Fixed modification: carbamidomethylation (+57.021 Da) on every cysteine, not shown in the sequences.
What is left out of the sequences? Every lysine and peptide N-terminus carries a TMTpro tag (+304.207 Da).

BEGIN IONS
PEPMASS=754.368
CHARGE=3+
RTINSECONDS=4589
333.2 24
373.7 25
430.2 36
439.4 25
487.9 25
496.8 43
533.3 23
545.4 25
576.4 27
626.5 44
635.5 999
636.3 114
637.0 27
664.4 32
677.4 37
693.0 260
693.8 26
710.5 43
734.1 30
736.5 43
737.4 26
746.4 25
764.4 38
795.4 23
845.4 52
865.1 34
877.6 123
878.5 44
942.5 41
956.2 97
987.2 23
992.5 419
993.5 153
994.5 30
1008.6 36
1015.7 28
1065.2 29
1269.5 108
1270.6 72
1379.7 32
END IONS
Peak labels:
- y3+, 333.2
- y5+, 533.3
- y7+, 795.4
- y8+, 942.5
- y11+, 1269.5
- y11++, 635.5
- y12++, 693.0
- b3+, 576.4
- b4+, 677.4
- b5+, 764.4
- b6+, 877.6
- b7+, 992.5
- b11++, 734.1
- b13++, 865.1
- b16++, 1015.7
- b5-H2O+, 746.4
- b15-H2O++, 956.2
- a5+, 736.5
- b6+ M+1, 878.5
- b7+ M+1, 993.5
- y11+ M+1, 1270.6
Putative peptide: VGDTSLDPN[Deamidated]DFDFTVTGR
Assignment confidence: 40%
Not ruled out: other, probability 60%
Neutral mass: 2260.082 Da

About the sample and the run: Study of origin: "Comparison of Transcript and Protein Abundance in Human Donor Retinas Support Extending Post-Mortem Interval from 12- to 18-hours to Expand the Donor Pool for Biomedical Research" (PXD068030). The sample is from Homo sapiens. Sample details: material: retina (macular punch inferior to fovea); mixed in multiplex: post-mortem interval 12 h and 18 h, 7 donors; fraction: high pH fraction 20% acetonitrile. The proteins had been digested by trypsin. Fragmentation by CID; spectra measured on Orbitrap Eclipse. Expect fragment mass errors of up to 0.5 m/z.